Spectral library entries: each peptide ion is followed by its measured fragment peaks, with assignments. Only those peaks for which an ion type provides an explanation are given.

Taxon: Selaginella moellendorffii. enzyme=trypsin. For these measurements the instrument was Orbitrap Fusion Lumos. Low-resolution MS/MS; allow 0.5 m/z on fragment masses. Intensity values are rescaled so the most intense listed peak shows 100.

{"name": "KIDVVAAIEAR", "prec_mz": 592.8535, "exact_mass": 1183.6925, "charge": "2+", "peaks": [[1057.83, 25, "y10 13C"], [1056.82, 52, "y10"], [944.73, 40, "y9 13C"], [943.73, 100, "y9"], [940.74, 14, "b9 13C"], [939.78, 30, "b9"], [922.72, 8, "b9-17"], [829.64, 15, "y8 13C"], [828.69, 35, "y8"], [810.75, 8, "b8"], [730.64, 24, "y7 13C"], [729.61, 68, "y7"], [697.66, 8, "b7"], [631.53, 16, "y6 13C"], [630.54, 61, "y6"], [626.55, 10, "b6"], [560.50, 7, "y5 13C"], [559.52, 24, "y5"], [555.49, 19, "b5"], [527.54, 9, "a5"], [488.42, 11, "y4"], [456.45, 12, "b4"], [428.45, 7, "a4"], [357.35, 10, "b3"], [246.26, 11, "y2"]]}
Reliability: very strong